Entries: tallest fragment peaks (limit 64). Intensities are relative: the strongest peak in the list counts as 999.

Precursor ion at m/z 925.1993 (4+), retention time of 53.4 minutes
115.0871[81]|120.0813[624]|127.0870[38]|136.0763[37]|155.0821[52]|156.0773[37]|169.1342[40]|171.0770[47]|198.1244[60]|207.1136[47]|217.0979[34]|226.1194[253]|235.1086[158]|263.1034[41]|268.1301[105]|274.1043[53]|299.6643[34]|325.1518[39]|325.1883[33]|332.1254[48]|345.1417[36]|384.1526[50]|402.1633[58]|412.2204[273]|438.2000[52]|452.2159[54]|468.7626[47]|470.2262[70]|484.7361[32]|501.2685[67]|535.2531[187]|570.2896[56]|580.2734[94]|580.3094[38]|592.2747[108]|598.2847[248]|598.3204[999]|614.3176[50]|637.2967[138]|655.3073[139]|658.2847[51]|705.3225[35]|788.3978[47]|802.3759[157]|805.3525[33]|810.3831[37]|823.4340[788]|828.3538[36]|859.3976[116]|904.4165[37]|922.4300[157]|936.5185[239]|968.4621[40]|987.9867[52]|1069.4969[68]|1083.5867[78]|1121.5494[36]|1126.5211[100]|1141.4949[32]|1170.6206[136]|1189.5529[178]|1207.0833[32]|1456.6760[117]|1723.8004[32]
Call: TGDAGPVGPP(+15.99)GPP(+15.99)GPP(+15.99)GPP(+15.99)GPPSGGFDFSFLPQPPQEK
ID confidence: 0.35
Could also be: -
Neutral mass: 3696.768 Da
Peaks accounted for:
- y4+, 501.2685
- y5+, 598.3204
- y5++, 299.6643
- y7+, 823.4340
- y7++, 412.2204
- y8+, 936.5185
- y8++, 468.7626
- y9+, 1083.5867
- y10+, 1170.6206
- y18++, 987.9867
- y21++, 1121.5494
- b3+, 274.1043
- b4+, 345.1417
- b5+, 402.1633
- b7+, 598.2847
- b8+, 655.3073
- b11+, 922.4300
- b14+, 1189.5529
- b17+, 1456.6760
- b20+, 1723.8004
- y5-H2O+, 580.3094
- b5-H2O+, 384.1526
- b7-H2O+, 580.2734
- b8-H2O+, 637.2967
- b11-H2O+, 904.4165
- a7+, 570.2896
- GP-CO internal, 127.0870
- GP internal, 155.0821
- P(+15.99)G internal, 171.0770
- PQ-CO internal, 198.1244
- FS-CO internal, 207.1136
- FS-H2O internal, 217.0979
- PQ internal, 226.1194
- FS internal, 235.1086
- FD internal, 263.1034
- GPP(+15.99) internal, 268.1301
- GPP(+15.99)G internal, 325.1518
- AGPV internal, 325.1883
- P(+15.99)GPP(+15.99)G internal, 438.2000
- PPQE internal, 452.2159
- PP(+15.99)GPP(+15.99)G internal, 535.2531
- F immonium, 120.0813

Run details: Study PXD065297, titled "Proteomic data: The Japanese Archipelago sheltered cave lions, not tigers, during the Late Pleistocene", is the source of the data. Large felid subfossils from the Japanese Archipelago, long assumed to be tigers, were examined by ancient DNA, palaeoproteomics and radiocarbon dating to resolve their identity. Palaeoproteomics checked ancient bone peptides for lion- or tiger-diagnostic variants, using reference proteomes generated from bones of a modern museum lion and tiger; these runs are the modern reference specimens. The sample: organism: Panthera leo; material: bone; setting: modern museum specimen; extract: ammonium bicarbonate extraction, trypsin digestion. The enzyme used for digestion was trypsin. Instrument and fragmentation method: Orbitrap Exploris 480, HCD.